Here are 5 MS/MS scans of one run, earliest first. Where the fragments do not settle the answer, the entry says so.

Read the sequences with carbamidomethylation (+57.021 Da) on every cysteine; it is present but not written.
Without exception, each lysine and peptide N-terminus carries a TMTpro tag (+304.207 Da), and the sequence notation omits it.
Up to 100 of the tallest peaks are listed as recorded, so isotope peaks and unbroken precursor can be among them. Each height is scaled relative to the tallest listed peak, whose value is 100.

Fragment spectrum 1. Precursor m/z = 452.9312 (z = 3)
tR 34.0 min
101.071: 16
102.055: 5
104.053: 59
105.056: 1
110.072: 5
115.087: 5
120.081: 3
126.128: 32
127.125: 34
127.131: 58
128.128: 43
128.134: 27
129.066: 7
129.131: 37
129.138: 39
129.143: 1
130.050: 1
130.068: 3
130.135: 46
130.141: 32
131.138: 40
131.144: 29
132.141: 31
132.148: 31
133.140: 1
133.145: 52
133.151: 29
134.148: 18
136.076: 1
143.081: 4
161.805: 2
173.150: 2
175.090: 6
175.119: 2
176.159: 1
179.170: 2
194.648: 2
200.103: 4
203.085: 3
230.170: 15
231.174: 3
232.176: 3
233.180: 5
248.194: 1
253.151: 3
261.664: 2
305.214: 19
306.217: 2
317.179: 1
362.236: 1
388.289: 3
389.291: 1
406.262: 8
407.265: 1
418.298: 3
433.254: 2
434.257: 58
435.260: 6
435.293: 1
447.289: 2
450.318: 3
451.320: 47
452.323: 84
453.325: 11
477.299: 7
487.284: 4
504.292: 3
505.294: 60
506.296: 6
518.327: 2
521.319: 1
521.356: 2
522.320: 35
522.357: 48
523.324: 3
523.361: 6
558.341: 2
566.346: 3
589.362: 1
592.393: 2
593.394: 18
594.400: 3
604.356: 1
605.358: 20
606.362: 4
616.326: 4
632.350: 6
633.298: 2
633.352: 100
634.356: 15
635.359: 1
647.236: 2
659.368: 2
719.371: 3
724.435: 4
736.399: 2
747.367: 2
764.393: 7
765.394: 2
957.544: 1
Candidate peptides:
* EAQMAAK [0.99]
Elemental formula: C46[13C]14H103N11[15N]4O17S
Share of listed intensity explained: 82%
Observed mass: 1355.772 Da
Annotated peaks:
| m/z | ion |
|---|---|
| 451.320 | y1 +K |
| 522.357 | y2 +A |
| 593.394 | y3 +A |
| 724.435 | y4 +M |
| 434.257 | b1 +E |
| 505.294 | b2 +A |
| 633.352 | b3 +Q |
| 764.393 | b4 +M |
| 487.284 | b2-18 |
| 616.326 | b3-17 |
| 747.367 | b4-17 |
| 406.262 | a1 |
| 477.299 | a2 |
| 605.358 | a3 |
| 736.399 | a4 |
| 115.087 | int(AA-28) |
| 143.081 | int(AA) |
| 175.090 | int(MA-28) |
| 200.103 | int(AQ) |
| 203.085 | int(MA) |
| 101.071 | Q immonium |
| 102.055 | E immonium |
| 104.053 | M immonium |
| 305.214 | cleaved tag |
| 126.128 | reporter ion |
| 127.125 | reporter ion |
| 127.131 | reporter ion |
| 128.128 | reporter ion |
| 128.134 | reporter ion |
| 129.131 | reporter ion |
| 129.138 | reporter ion |
| 129.143 | reporter ion |
| 130.135 | reporter ion |
| 130.141 | reporter ion |
| 131.138 | reporter ion |
| 131.144 | reporter ion |
| 132.141 | reporter ion |
| 132.148 | reporter ion |
| 133.140 | reporter ion |
| 133.145 | reporter ion |
| 133.151 | reporter ion |
| 134.148 | reporter ion |
| 105.056 | M immonium 13C |
| 306.217 | cleaved tag 13C |
| 407.265 | a1 13C |
| 435.260 | b1 13C |
| 506.296 | b2 13C |
| 523.361 | y2 13C |
| 594.400 | y3 13C |
| 606.362 | a3 13C |
| 634.356 | b3 13C |
| 635.359 | b3 13C2 |
| 765.394 | b4 13C |

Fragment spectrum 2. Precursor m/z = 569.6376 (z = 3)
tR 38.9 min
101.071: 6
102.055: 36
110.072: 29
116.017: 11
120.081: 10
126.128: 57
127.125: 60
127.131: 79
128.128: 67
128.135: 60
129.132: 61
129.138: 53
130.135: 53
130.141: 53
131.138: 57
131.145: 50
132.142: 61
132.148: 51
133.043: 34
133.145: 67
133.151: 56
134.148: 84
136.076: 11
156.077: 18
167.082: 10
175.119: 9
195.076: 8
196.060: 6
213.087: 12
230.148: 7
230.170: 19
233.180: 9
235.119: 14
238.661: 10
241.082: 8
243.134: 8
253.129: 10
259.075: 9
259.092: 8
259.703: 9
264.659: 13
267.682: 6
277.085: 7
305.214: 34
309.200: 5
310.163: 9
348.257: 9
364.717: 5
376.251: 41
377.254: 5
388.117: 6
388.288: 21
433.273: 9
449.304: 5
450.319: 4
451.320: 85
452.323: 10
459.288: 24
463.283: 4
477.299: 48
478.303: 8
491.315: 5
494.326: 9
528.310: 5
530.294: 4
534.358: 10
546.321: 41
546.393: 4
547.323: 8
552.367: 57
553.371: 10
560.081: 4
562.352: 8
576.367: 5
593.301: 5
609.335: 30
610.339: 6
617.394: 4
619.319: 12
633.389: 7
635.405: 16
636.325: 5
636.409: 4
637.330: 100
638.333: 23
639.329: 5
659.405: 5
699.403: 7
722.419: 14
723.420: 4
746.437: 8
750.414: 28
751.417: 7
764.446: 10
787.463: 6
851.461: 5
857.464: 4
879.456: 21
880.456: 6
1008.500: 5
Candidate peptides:
* ATCLEEM(+15.99)TK [0.99]
Elemental formula: C59[13C]14H125N13[15N]4O24S2
Share of listed intensity explained: 80%
Observed mass: 1705.891 Da
Annotated peaks:
| m/z | ion |
|---|---|
| 451.320 | y1 +K |
| 552.367 | y2 +T |
| 699.403 | y3 +M(+15.99) |
| 376.251 | b1 +A |
| 477.299 | b2 +T |
| 637.330 | b3 +C |
| 750.414 | b4 +L |
| 879.456 | b5 +E |
| 1008.500 | b6 +E |
| 534.358 | y2-18 |
| 267.682 | y2-18^2 |
| 635.405 | y3-64 |
| 764.446 | y4-64 |
| 459.288 | b2-18 |
| 619.319 | b3-18 |
| 348.257 | a1 |
| 449.304 | a2 |
| 609.335 | a3 |
| 722.419 | a4 |
| 851.461 | a5 |
| 241.082 | int(EE-18) |
| 243.134 | int(LE) |
| 259.075 | int(EM(+15.99)-18) |
| 259.092 | int(EE) |
| 277.085 | int(EM(+15.99)) |
| 102.055 | E immonium |
| 133.043 | C(cam) immonium |
| 305.214 | cleaved tag |
| 126.128 | reporter ion |
| 127.125 | reporter ion |
| 127.131 | reporter ion |
| 128.128 | reporter ion |
| 128.135 | reporter ion |
| 129.132 | reporter ion |
| 129.138 | reporter ion |
| 130.135 | reporter ion |
| 130.141 | reporter ion |
| 131.138 | reporter ion |
| 131.145 | reporter ion |
| 132.142 | reporter ion |
| 132.148 | reporter ion |
| 133.145 | reporter ion |
| 133.151 | reporter ion |
| 134.148 | reporter ion |
| 377.254 | b1 13C |
| 452.323 | y1 13C |
| 478.303 | b2 13C |
| 553.371 | y2 13C |
| 610.339 | a3 13C |
| 636.409 | y3-64 13C |
| 638.333 | b3 13C |
| 723.420 | a4 13C |
| 751.417 | b4 13C |
| 880.456 | b5 13C |

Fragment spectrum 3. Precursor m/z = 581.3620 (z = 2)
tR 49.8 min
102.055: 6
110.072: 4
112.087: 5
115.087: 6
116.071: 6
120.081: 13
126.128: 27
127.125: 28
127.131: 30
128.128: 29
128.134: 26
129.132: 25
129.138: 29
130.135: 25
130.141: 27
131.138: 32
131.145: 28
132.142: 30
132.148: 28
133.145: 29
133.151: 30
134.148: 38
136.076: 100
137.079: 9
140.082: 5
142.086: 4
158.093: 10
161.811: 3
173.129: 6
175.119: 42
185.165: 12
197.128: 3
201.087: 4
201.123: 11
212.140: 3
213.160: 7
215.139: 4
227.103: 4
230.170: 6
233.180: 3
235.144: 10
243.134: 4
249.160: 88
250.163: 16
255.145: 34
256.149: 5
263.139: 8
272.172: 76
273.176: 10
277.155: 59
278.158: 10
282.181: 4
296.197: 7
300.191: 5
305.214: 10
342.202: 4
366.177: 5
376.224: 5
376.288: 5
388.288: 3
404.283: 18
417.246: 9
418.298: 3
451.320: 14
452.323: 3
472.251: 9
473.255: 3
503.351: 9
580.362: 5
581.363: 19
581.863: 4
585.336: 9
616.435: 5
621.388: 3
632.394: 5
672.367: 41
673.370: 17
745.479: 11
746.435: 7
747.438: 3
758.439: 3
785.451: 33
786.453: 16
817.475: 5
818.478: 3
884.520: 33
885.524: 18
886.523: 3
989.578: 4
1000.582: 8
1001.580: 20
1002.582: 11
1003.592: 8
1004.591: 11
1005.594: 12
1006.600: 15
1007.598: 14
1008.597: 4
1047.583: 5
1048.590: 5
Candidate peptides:
* VVLELER [0.90]
Elemental formula: C46[13C]7H93N11[15N]2O15
Share of listed intensity explained: 40%
Observed mass: 1160.709 Da
Annotated peaks:
| m/z | ion |
|---|---|
| 175.119 | y1 +R |
| 417.246 | y3 +LE |
| 758.439 | y6 +VLE |
| 404.283 | b1 +V |
| 503.351 | b2 +V |
| 616.435 | b3 +L |
| 745.479 | b4 +E |
| 158.093 | y1-17 |
| 376.288 | a1 |
| 581.363 | p^2 |
| 102.055 | E immonium |
| 112.087 | R-17 immonium |
| 305.214 | cleaved tag |
| 126.128 | reporter ion |
| 127.125 | reporter ion |
| 127.131 | reporter ion |
| 128.128 | reporter ion |
| 128.134 | reporter ion |
| 129.132 | reporter ion |
| 129.138 | reporter ion |
| 130.135 | reporter ion |
| 130.141 | reporter ion |
| 131.138 | reporter ion |
| 131.145 | reporter ion |
| 132.142 | reporter ion |
| 132.148 | reporter ion |
| 133.145 | reporter ion |
| 133.151 | reporter ion |
| 134.148 | reporter ion |
| 581.863 | p^2 13C |

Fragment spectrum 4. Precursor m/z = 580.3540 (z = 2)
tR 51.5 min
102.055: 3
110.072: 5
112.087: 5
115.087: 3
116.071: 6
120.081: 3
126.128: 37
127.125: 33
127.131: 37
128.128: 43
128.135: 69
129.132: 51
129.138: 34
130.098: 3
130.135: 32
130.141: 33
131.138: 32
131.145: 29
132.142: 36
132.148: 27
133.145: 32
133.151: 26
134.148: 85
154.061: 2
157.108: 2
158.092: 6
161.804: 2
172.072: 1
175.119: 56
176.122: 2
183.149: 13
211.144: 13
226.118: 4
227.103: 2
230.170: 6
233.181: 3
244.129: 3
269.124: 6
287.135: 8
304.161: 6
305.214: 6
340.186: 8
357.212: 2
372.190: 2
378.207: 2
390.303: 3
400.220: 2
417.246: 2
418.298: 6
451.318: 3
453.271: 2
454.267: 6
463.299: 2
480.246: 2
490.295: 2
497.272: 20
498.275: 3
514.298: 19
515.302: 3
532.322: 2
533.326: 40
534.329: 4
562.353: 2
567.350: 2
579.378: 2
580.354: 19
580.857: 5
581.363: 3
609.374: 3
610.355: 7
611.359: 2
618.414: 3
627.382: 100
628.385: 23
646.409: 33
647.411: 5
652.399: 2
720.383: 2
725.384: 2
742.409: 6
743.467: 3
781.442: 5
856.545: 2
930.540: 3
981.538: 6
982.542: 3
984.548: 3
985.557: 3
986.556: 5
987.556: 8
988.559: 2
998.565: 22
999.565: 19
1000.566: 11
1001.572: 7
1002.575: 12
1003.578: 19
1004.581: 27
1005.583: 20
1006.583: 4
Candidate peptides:
* LDLPIER [0.95]
Elemental formula: C46[13C]7H91N11[15N]2O15
Share of listed intensity explained: 81%
Observed mass: 1158.693 Da
Annotated peaks:
| m/z | ion |
|---|---|
| 175.119 | y1 +R |
| 304.161 | y2 +E |
| 417.246 | y3 +I |
| 514.298 | y4 +P |
| 627.382 | y5 +L |
| 742.409 | y6 +D |
| 418.298 | b1 +L |
| 533.326 | b2 +D |
| 646.409 | b3 +L |
| 743.467 | b4 +P |
| 856.545 | b5 +I |
| 157.108 | y1-18 |
| 158.092 | y1-17 |
| 287.135 | y2-17 |
| 400.220 | y3-17 |
| 497.272 | y4-17 |
| 609.374 | y5-18 |
| 610.355 | y5-17 |
| 725.384 | y6-17 |
| 390.303 | a1 |
| 618.414 | a3 |
| 580.354 | p^2 |
| 183.149 | int(LP-28) |
| 211.144 | int(LP) |
| 340.186 | int(PIE) |
| 453.271 | int(LPIE) |
| 102.055 | E immonium |
| 112.087 | R-17 immonium |
| 305.214 | cleaved tag |
| 126.128 | reporter ion |
| 127.125 | reporter ion |
| 127.131 | reporter ion |
| 128.128 | reporter ion |
| 128.135 | reporter ion |
| 129.132 | reporter ion |
| 129.138 | reporter ion |
| 130.135 | reporter ion |
| 130.141 | reporter ion |
| 131.138 | reporter ion |
| 131.145 | reporter ion |
| 132.142 | reporter ion |
| 132.148 | reporter ion |
| 133.145 | reporter ion |
| 133.151 | reporter ion |
| 134.148 | reporter ion |
| 176.122 | y1 13C |
| 498.275 | y4-17 13C |
| 515.302 | y4 13C |
| 534.329 | b2 13C |
| 580.857 | p^2 13C |
| 581.363 | p^2 13C2 |
| 611.359 | y5-17 13C |
| 628.385 | y5 13C |
| 647.411 | b3 13C |

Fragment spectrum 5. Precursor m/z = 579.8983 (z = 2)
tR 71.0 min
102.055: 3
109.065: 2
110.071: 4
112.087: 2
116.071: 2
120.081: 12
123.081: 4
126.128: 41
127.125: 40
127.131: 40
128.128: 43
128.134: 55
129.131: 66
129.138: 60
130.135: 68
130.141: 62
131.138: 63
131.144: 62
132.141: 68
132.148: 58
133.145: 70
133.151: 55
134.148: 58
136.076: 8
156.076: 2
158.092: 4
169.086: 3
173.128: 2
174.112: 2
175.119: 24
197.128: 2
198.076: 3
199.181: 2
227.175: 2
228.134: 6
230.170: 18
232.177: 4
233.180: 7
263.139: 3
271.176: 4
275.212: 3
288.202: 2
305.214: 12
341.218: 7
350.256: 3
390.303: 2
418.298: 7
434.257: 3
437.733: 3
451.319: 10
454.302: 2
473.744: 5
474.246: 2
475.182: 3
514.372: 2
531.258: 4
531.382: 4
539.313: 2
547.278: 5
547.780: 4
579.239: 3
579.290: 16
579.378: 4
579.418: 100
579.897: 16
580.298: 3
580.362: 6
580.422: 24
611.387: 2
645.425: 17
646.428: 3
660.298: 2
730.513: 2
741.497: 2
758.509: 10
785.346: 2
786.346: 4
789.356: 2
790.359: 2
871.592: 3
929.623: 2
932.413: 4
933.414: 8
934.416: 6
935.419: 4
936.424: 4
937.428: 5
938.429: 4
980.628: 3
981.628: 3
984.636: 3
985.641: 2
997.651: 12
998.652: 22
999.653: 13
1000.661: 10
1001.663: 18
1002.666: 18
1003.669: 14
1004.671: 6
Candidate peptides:
* LNLILIR [0.40]
* LNLLLLR [0.40]
I/L variants: identical fragment masses.
Observed mass: 1157.782 Da
Annotated peaks, taking the likeliest candidate:
| m/z | ion |
|---|---|
| 175.119 | y1 +R |
| 288.202 | y2 +I |
| 514.372 | y4 +IL |
| 741.497 | y6 +NL |
| 418.298 | b1 +L |
| 645.425 | b3 +NL |
| 758.509 | b4 +I |
| 871.592 | b5 +L |
| 158.092 | y1-17 |
| 271.176 | y2-17 |
| 390.303 | a1 |
| 730.513 | a4 |
| 579.897 | p^2 |
| 112.087 | R-17 immonium |
| 305.214 | cleaved tag |
| 126.128 | reporter ion |
| 127.125 | reporter ion |
| 127.131 | reporter ion |
| 128.128 | reporter ion |
| 128.134 | reporter ion |
| 129.131 | reporter ion |
| 129.138 | reporter ion |
| 130.135 | reporter ion |
| 130.141 | reporter ion |
| 131.138 | reporter ion |
| 131.144 | reporter ion |
| 132.141 | reporter ion |
| 132.148 | reporter ion |
| 133.145 | reporter ion |
| 133.151 | reporter ion |
| 134.148 | reporter ion |
| 646.428 | b3 13C |

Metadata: The sample was obtained from Homo sapiens. Sample details: strain: PC3; fraction: 8. For digestion, trypsin was used. Instrument = Q Exactive; fragmentation = HCD.